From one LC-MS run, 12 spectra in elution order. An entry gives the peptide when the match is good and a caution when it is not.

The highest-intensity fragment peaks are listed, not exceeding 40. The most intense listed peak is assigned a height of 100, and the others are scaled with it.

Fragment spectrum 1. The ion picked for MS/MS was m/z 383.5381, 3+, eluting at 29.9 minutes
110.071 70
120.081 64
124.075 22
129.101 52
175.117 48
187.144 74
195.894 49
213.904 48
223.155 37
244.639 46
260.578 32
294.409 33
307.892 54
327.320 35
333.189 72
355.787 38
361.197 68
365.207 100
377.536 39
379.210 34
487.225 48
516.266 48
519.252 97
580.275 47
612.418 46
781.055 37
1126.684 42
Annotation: 175.117 -> y1 +R | 333.189 -> y3 +GT | 519.252 -> y5 +AD | 379.210 -> b3 +HLQ | 516.266 -> b4 +H | 361.197 -> b3-H2O | 223.155 -> a2 | 110.071 -> H immonium
Suggested sequence: HLQHLADGTR picked at isotope +1
Confidence: 0.99
Stretches of unproven order: H1-Q3, A6-D7, G8-T9

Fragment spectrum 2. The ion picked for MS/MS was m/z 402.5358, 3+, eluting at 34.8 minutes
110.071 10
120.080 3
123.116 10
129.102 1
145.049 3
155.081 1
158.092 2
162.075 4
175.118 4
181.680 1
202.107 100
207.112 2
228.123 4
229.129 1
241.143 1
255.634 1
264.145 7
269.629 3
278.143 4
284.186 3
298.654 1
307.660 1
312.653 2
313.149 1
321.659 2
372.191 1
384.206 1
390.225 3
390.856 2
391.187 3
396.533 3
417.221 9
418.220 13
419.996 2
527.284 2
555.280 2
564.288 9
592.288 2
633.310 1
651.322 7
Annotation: 175.118 -> y1 +R | 417.221 -> y4 +GNA | 564.288 -> y5 +F | 651.322 -> y6 +S | 418.220 -> b3 +RFN | 555.280 -> b4 +H | 278.143 -> b4^2+ | 321.659 -> b5^2+ +S | 158.092 -> y1-NH3 | 229.129 -> y2-NH3 | 633.310 -> y6-H2O | 269.629 -> b4-NH3^2+ | 312.653 -> b5-H2O^2+ | 313.149 -> b5-NH3^2+ | 390.225 -> a3 | 527.284 -> a4 | 396.533 -> precursor-H2O^3+ | 110.071 -> H immonium | 120.080 -> F immonium
Suggested sequence: RFNHSFGNAR
Confidence: 0.99
Precursor error: +0.5 ppm | Stretches of unproven order: R1-N3, G7-A9

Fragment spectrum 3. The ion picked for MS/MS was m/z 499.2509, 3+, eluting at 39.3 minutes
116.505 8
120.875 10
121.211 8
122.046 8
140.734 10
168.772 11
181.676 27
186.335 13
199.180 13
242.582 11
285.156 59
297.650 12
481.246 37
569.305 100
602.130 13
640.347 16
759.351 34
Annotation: 569.305 -> y5 | 285.156 -> y5^2+ | 640.347 -> y6 +A | 759.351 -> b7
Suggested sequence: KTVDEEGPAPEAPR
Confidence: 0.60

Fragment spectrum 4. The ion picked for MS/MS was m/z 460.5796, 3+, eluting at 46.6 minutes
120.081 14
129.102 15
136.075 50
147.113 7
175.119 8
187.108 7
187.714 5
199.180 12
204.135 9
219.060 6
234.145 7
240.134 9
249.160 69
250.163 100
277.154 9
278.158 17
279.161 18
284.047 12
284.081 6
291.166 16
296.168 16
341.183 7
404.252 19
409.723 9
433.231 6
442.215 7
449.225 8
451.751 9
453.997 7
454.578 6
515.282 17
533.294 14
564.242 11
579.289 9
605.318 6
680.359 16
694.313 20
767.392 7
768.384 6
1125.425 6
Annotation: 147.113 -> y1 +K | 204.135 -> y2 +G | 291.166 -> y3 +S | 404.252 -> y4 +L | 533.294 -> y5 +E | 680.359 -> y6 +F | 767.392 -> y7 +S | 129.102 -> b2^2+ +KK | 515.282 -> b4 +EE | 187.108 -> y2-NH3 | 341.183 -> b6-H2O^2+ | 579.289 -> b10-H2O^2+ | 120.081 -> F immonium
Suggested sequence: KKEEPSFELSGK picked at isotope +1
Confidence: 0.99
Stretches of unproven order: none

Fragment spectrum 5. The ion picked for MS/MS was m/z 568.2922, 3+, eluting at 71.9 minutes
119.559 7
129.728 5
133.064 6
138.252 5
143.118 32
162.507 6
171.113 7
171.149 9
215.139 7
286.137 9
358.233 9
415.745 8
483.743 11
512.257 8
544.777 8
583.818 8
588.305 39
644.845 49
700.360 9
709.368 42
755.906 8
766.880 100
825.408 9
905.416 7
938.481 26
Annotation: 358.233 -> y6^2+ | 415.745 -> y7^2+ +D | 588.305 -> y10^2+ +SEE | 644.845 -> y11^2+ +L | 709.368 -> y12^2+ +E | 766.880 -> y13^2+ +D | 171.113 -> b2 +GL | 286.137 -> b3 +D | 700.360 -> y12-H2O^2+ | 143.118 -> a2 | 215.139 -> int. LT
Suggested sequence: GLDELSEEDRLTVAR
Confidence: 0.90
Precursor error: +0.8 ppm | Protein's organism: Arabidopsis thaliana | Stretches of unproven order: G1-L2, S6-E8, R10-R15

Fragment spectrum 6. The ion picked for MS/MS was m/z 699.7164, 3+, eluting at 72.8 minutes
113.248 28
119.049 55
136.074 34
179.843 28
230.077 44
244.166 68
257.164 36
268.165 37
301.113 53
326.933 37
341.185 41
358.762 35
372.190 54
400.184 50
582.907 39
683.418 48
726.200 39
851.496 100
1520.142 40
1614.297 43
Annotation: 244.166 -> y2 +PK | 851.496 -> y9 | 230.077 -> b3 +GGD | 400.184 -> b5 +VA | 372.190 -> a5 | 268.165 -> int. VAP | 341.185 -> int. PAAT
Suggested sequence: GGDVAPVAAPAPAATPAPTAAVPK
Confidence: 0.60

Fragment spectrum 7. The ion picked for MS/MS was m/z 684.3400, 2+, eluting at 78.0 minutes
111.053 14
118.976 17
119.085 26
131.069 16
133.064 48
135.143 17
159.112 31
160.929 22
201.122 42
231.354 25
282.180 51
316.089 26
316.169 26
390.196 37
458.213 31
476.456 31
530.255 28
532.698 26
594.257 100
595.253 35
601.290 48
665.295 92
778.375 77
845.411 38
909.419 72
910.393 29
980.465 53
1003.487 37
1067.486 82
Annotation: 390.196 -> y3 +DQK | 594.257 -> y5 +GM[+15.9949] | 665.295 -> y6 +A | 778.375 -> y7 +L | 909.419 -> y8 +M | 980.465 -> y9 +A | 1067.486 -> y10 +S | 201.122 -> b2 +LS | 530.255 -> y5-CH4SO | 1003.487 -> y10-CH4SO | 282.180 -> b3-H2O | 316.169 -> int. AML
Suggested sequence: LSVSAMLAGM[+15.9949]DQK picked at isotope +1
Confidence: 0.99
Stretches of unproven order: L1-S2, G9-M10, D11-K13

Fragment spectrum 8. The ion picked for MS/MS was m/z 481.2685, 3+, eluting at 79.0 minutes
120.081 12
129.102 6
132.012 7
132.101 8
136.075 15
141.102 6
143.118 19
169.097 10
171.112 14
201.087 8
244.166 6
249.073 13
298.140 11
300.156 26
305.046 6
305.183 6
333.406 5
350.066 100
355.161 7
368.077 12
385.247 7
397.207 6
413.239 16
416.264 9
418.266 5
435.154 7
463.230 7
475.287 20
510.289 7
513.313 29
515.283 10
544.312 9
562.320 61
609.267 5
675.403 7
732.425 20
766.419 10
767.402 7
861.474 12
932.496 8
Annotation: 305.183 -> y3 +GTK | 418.266 -> y4 +L | 475.287 -> y5 +G | 562.320 -> y6 +S | 675.403 -> y7 +L | 732.425 -> y8 +G | 861.474 -> y9 +E | 515.283 -> y11^2+ +PA | 171.112 -> b2 +VA | 300.156 -> b3 +E | 413.239 -> b4 +I | 510.289 -> b5 +P | 129.102 -> y1-H2O | 544.312 -> y6-H2O | 143.118 -> a2 | 385.247 -> a4 | 141.102 -> int. PA-CO | 169.097 -> int. PA | 201.087 -> int. AE | 298.140 -> int. PAE | 355.161 -> int. PAEG
Suggested sequence: VAEIPAEGLSGLGTK
Confidence: 0.99
Precursor error: +0.9 ppm | Stretches of unproven order: V1-A2, G13-K15

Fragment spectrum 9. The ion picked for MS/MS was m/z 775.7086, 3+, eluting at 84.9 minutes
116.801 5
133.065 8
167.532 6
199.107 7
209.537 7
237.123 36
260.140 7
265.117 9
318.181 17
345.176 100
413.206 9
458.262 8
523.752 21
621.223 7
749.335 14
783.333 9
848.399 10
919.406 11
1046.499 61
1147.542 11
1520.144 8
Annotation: 749.335 -> y7 | 848.399 -> y8 +V | 1046.499 -> y10 +PT | 523.752 -> y10^2+ | 1147.542 -> y11 +T | 265.117 -> b2 +TY | 919.406 -> b9-H2O | 237.123 -> a2 | 199.107 -> int. TP
Suggested sequence: TYNTAADSLLQTPTVDSEN[+0.9840]GVK
Confidence: 0.55

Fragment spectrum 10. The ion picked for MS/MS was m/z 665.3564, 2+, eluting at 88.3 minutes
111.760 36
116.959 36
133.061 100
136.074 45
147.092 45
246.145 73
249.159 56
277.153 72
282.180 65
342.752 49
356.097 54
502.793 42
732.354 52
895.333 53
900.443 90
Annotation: 133.061 -> y1 +N | 246.145 -> y2 +L | 277.153 -> b2 +LY | 732.354 -> b7 | 900.443 -> b9 +PA | 249.159 -> a2 | 282.180 -> int. PAL | 136.074 -> Y immonium
Suggested sequence: LYAPESAPALALN
Confidence: 0.90
Precursor error: +0.5 ppm | Stretches of unproven order: L1-Y2, A3-A7, P8-A9, L10-A11

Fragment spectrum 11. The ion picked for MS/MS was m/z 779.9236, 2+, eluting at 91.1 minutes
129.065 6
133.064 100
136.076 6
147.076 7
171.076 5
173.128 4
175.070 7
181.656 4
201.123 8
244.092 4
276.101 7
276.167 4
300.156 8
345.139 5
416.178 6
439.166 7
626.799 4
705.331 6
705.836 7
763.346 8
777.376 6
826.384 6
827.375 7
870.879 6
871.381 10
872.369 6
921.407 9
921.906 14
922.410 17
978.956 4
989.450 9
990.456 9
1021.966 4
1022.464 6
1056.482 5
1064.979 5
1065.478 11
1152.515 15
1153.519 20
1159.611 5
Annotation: 1159.611 -> y11 | 300.156 -> b3 +DIA | 201.123 -> a2
Suggested sequence: DIAVVETPDVASLTK picked at isotope +1
Confidence: 0.45

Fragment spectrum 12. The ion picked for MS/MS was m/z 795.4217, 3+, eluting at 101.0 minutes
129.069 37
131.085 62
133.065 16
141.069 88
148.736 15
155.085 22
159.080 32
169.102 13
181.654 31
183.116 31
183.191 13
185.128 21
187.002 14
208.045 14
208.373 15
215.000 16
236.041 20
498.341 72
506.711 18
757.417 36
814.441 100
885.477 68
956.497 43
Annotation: 498.341 -> y4 | 757.417 -> y7 +GSD | 814.441 -> y8 +G | 885.477 -> y9 +A | 185.128 -> b2 +AL
Suggested sequence: ALNTVDVGGESSALIAAGGSDPILR picked at isotope +1
Confidence: 0.90
Stretches of unproven order: A1-L2, N3-A16, G19-D21, P22-R25

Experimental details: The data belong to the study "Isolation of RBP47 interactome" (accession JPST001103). Origin (species): Arabidopsis thaliana. The protein sample was treated with trypsin for digestion. The mass spectrometer was LTQ Orbitrap.